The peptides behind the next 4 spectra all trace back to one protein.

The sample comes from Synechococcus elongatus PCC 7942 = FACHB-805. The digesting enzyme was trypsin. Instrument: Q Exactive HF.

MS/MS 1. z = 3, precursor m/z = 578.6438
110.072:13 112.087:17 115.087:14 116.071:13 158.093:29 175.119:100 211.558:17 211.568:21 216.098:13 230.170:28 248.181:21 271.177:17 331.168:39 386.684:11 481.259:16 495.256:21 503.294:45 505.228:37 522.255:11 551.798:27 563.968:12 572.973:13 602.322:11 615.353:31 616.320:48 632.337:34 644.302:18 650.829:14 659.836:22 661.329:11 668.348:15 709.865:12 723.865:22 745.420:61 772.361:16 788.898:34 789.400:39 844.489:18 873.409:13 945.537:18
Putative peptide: [+229.1629]-C[+57.0215]DRQTVLESQLR
Conf.: 0.99
Assigned peaks: imm(R-NH3) (112.087) | y1-NH3 (158.093) | y1 (175.119) | SQ internal (216.098) | whole tag (230.170) | y2-NH3 (271.177) | b3^2+ (331.168) | b4-NH3^2+ (386.684) | b6^2+ (495.256) | y4 (503.294) | b2 (505.228) | b7^2+ (551.798) | parent-NH3^3+ (572.973) | y10^2+ (615.353) | b8^2+ (616.320) | y5 (632.337) | b3-NH3 (644.302) | b9-H2O^2+ (650.829) | b9^2+ (659.836) | b3 (661.329) | b10^2+ (723.865) | y6 (745.420) | b4-NH3 (772.361) | y7 (844.489) | b5-NH3 (873.409) | y8 (945.537)

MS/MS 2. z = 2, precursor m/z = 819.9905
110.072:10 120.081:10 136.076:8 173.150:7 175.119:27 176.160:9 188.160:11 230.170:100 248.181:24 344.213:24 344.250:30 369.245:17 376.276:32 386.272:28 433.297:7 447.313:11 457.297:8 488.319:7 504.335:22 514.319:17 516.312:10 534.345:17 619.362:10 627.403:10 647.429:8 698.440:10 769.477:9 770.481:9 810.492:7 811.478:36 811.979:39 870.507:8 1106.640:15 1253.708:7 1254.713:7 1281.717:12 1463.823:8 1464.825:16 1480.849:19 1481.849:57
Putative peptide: [+229.1629]-RFPAQYLSAK[+229.1629]
Conf.: 0.99
Assigned peaks: imm(F) (120.081) | imm(Y) (136.076) | whole tag (230.170) | y1 (376.276) | b1 (386.272) | y2 (447.313) | b2-NH3 (516.312) | y3 (534.345) | y4 (647.429) | y5 (810.492) | parent-NH3^2+ (811.478) | parent-NH3^2+ M+1 (811.979) | y8 (1106.640) | y9 (1253.708) | y9 M+1 (1254.713)

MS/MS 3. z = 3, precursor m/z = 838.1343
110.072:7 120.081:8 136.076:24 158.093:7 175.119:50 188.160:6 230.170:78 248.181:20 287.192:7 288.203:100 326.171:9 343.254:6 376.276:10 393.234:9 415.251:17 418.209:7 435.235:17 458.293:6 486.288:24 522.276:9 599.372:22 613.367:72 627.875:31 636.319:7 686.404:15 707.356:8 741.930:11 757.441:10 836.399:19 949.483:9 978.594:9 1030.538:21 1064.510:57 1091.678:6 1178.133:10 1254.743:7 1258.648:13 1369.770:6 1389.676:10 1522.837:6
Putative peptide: [+229.1629]-GQALSASADIDYLSK[+229.1629]VPYR
Conf.: 0.99
Assigned peaks: imm(Y) (136.076) | y1-NH3 (158.093) | y1 (175.119) | whole tag (230.170) | b1 (287.192) | b2 (415.251) | y3-NH3 (418.209) | y3 (435.235) | a3 (458.293) | b3 (486.288) | b4 (599.372) | y8^2+ (627.875) | b5 (686.404) | y10^2+ (741.930) | b6 (757.441) | y6 (978.594) | b9 (1030.538) | y7 (1091.678) | y8 (1254.743) | b11 (1258.648) | y9 (1369.770)
Likely interfering peptide: [+229.1629]-YENAEIDPLDIR [z=2] - y2 (288.203) | b2 (522.276) | y5 (613.367) | b3 (636.319) | b4 (707.356) | b5 (836.399) | b6 (949.483) | b7 (1064.510) | b10 (1389.676)

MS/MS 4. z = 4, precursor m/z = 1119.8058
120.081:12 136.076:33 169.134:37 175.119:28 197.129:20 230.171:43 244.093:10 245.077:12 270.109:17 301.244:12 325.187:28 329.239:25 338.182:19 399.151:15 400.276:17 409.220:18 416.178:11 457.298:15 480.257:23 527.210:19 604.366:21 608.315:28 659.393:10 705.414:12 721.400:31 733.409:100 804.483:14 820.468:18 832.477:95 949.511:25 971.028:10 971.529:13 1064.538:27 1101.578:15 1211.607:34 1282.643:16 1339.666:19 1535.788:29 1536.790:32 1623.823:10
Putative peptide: [+229.1629]-VAGFEVPGDEQPK[+229.1629]QYNTEDQYSPVQFDEVIQAAYR
Conf.: 0.99
Assigned peaks: imm(F) (120.081) | imm(Y) (136.076) | VP-CO internal (169.134) | y1 (175.119) | VP internal (197.129) | whole tag (230.171) | DQ internal (244.093) | DE internal (245.077) | PGD internal (270.109) | a1 (301.244) | PVQ internal (325.187) | b1 (329.239) | y2 (338.182) | PGDE internal (399.151) | b2 (400.276) | y3 (409.220) | b3 (457.298) | y4 (480.257) | PGDEQ internal (527.210) | b4 (604.366) | y5 (608.315) | a5 (705.414) | y6 (721.400) | b5 (733.409) | a6 (804.483) | y7 (820.468) | b6 (832.477) | y8 (949.511) | b14^2+ (971.028) | b14^2+ M+1 (971.529) | y9 (1064.538) | b9 (1101.578) | y10 (1211.607) | y11 (1339.666) | y13 (1535.788) | y13 M+1 (1536.790)

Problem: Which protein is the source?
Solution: Phycobilisome rod-core linker polypeptide (Synpcc7942_2030, Q31LK9).

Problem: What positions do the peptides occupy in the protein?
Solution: VAGFEVPGDEQPKQYNTEDQYSPVQFDEVIQAAYR (17-51), CDRQTVLESQLR (60-71), RFPAQYLSAK (203-212), GQALSASADIDYLSKVPYR (230-248).

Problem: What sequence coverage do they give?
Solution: 76 of 250 residues (30%).